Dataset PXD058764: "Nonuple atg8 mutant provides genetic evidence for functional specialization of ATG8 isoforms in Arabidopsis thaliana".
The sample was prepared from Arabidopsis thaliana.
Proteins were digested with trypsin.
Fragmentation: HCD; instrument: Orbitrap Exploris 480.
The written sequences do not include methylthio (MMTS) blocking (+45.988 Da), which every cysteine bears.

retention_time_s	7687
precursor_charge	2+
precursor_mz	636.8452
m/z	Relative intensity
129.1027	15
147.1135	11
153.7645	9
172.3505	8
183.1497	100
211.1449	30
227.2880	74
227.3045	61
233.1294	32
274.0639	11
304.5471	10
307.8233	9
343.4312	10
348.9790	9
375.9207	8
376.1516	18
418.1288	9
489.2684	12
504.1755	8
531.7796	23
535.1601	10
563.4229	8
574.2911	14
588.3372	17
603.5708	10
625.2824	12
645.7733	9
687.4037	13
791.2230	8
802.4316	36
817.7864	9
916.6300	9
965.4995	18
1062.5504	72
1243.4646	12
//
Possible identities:
#1 PIPYDVVNDLK: 99%
Modifications: none
Molecular formula: C59H93N13O18
Termini: one end was not made by the enzyme
Peak annotations: y1-H2O = 129.1027; y1 = 147.1135; a2 = 183.1497; b2 = 211.1449; internal PYD = 376.1516; y4 = 489.2684; y9^2+ = 531.7796; internal PYDVV = 574.2911; y5 = 588.3372; y6 = 687.4037; y7 = 802.4316; y8 = 965.4995; y9 = 1062.5504